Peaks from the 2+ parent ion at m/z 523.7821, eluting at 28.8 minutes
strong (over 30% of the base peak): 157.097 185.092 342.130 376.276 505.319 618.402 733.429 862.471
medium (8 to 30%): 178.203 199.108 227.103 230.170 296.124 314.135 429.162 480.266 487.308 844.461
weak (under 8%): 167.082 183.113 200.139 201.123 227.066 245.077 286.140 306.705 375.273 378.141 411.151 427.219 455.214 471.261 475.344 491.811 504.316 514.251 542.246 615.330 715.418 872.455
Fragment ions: 157.10 [a2]; 167.08 [b2-H2O]; 185.09 [b2]; 199.11 [int. PE-CO]; 227.07 [int. ED-H2O]; 227.10 [int. PE]; 230.17 [whole tag]; 245.08 [int. ED]; 286.14 [a3]; 296.12 [b3-H2O]; 314.14 [b3]; 342.13 [int. PED]; 376.28 [y1]; 411.15 [b4-H2O]; 429.16 [b4]; 455.21 [int. PEDL]; 471.26 [y6-H2O²⁺]; 480.27 [y6²⁺]; 487.31 [y2-H2O]; 505.32 [y2]; 514.25 [a5]; 542.25 [b5]; 618.40 [y3]; 715.42 [y4-H2O]; 733.43 [y4]; 844.46 [y5-H2O]; 862.47 [y5]
First choice: SPEDLEK[TMT6plex]
Match probability: 99%
Close rivals: nothing close
Mods: a TMT 6/10/11-plex tag on K7
Formula: C42[13C]4H76N9[15N]O17
Calculated mass: 1045.5494 Da
Mass error: +0.2 ppm
Matched intensity: 94%
Cleavages seen: 6 of 6
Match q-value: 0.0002
Precursor neutral mass: 1045.550 Da
Order not shown by the fragments: none

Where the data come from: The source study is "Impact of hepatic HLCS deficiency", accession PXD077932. Source species: Mus musculus. Sample conditions: run type: fraction series; material: liver; genotype: Hlcs floxed; time: 24 h fasted; tmt mix: eGFP-injected control and iCre-injected Hlcs liver knockout; fraction: 19. For digestion, trypsin was used. MS2 spectra: HCD, acquired on Orbitrap Fusion Lumos.